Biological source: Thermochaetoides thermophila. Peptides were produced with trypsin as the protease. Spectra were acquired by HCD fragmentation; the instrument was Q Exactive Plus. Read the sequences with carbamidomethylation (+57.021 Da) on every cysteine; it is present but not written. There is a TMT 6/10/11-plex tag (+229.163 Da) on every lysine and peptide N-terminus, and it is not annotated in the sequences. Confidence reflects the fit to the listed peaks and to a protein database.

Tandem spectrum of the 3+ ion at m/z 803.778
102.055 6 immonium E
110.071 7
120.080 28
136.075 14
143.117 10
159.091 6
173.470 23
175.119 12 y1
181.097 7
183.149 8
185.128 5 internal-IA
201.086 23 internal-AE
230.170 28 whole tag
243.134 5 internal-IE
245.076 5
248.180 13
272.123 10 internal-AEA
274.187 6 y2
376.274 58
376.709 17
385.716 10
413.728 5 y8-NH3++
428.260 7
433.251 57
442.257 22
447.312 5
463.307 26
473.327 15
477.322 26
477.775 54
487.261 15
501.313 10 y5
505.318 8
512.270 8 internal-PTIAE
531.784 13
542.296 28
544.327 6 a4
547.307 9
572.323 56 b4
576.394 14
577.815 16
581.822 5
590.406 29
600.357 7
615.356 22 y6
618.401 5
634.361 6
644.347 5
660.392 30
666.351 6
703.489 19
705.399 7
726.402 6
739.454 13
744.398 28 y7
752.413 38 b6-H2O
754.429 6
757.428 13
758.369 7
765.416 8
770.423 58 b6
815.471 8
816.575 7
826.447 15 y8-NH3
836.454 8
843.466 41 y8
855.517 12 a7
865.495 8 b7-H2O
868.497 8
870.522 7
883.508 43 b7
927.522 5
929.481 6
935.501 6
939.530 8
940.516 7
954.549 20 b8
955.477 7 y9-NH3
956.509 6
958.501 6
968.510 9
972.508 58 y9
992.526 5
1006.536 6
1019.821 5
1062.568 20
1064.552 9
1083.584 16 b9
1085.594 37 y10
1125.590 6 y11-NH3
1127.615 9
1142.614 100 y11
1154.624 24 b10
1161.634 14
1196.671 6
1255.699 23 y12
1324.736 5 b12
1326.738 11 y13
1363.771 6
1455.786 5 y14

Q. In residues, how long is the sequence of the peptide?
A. 22 residues long.

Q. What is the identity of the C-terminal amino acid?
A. Arginine, i.e. R.

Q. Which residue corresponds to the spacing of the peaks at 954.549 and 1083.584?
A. gap=129.035; residue=glutamate (E); residue mass=129.043

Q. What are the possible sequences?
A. DGGLPTIAEALGIEVENGGLVR, 0.99

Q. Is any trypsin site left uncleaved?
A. Missed sites: 0.

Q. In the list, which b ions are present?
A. b4, b6, b7, b8, b9, b10 and b12.